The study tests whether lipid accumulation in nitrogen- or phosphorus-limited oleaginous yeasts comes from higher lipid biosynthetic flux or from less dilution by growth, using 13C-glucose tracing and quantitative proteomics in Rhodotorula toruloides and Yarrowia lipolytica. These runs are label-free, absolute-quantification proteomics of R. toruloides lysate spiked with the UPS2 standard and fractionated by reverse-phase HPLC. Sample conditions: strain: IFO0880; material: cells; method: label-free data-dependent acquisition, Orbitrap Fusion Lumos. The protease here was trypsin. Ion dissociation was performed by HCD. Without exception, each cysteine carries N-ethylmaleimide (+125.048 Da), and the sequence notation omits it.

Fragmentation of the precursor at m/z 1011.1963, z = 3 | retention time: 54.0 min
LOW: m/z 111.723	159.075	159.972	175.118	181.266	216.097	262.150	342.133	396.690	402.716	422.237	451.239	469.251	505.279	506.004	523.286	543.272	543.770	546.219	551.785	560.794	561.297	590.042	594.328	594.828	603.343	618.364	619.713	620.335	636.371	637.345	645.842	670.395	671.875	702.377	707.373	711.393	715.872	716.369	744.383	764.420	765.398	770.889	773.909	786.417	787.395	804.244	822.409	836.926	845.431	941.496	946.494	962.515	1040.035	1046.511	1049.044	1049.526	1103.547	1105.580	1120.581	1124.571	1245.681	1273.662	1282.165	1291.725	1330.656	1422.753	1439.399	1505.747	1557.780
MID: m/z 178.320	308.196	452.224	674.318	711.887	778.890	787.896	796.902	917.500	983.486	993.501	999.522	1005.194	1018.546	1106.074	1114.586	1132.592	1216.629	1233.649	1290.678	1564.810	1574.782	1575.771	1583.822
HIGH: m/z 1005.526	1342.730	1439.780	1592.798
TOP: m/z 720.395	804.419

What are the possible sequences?
QPSRPPPTTTGIGGTGSPPINTLPSGTTVSR
ID confidence: 0.99
Alternatives: none close

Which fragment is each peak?
y1 = 175.118 | y2 = 262.150 | y6 = 620.335 | y7 = 707.373 | y8 = 804.419 | y8(2+) = 402.716 | y9 = 917.500 | y10 = 1018.546 | y11 = 1132.592 | y12 = 1245.681 | y13 = 1342.730 | y13(2+) = 671.875 | y14 = 1439.780 | y14(2+) = 720.395 | y16 = 1583.822 | y27(2+) = 1282.165 | b4 = 469.251 | b9 = 962.515 | b11 = 1120.581 | b11(2+) = 560.794 | b12 = 1233.649 | b13 = 1290.678 | b13(2+) = 645.842 | b16 = 1505.747 | b17 = 1592.798 | b17(2+) = 796.902 | b18(2+) = 845.431 | b23(2+) = 1114.586 | y8-18 = 786.417 | y8-17 = 787.395 | y14-17 = 1422.753 | y14-18(2+) = 711.393 | y14-17(2+) = 711.887 | b4-18 = 451.239 | b4-17 = 452.224 | b10-17 = 1046.511 | b11-17 = 1103.547 | b11-18(2+) = 551.785 | b12-17 = 1216.629 | b13-17 = 1273.662 | b14-17 = 1330.656 | b15-18(2+) = 715.872 | b15-17(2+) = 716.369 | b16-18(2+) = 744.383 | b17-18 = 1574.782 | b17-17 = 1575.771 | b17-18(2+) = 787.896 | b18-17(2+) = 836.926 | b20-18(2+) = 941.496 | b22-18(2+) = 1049.044 | b22-17(2+) = 1049.526 | b23-18(2+) = 1105.580 | b23-17(2+) = 1106.074 | a17 = 1564.810 | precursor-18(3+) = 1005.194 | precursor-17(3+) = 1005.526 | int(TG) = 159.075 | int(NT) = 216.097 | int(PPI) = 308.196 | int(PPIN) = 422.237 | int(PPINT) = 523.286 | int(PSGTTV) = 543.272 | int(PPINTL) = 636.371 | b11(2+) iso1 = 561.297

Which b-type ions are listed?
b4, b9, b11, b12, b13, b16, b17, b18 and b23.

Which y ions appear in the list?
y1, y2, y6, y7, y8, y9, y10, y11, y12, y13, y14, y16 and y27.

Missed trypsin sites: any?
No.

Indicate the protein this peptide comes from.
fructose-2,6-bisphosphate 2-phosphatase (AAT19DRAFT_15195, A0A2T0A6I4, Rhodotorula toruloides), residues 24 to 54 (not unique: other genes encoding it, 1).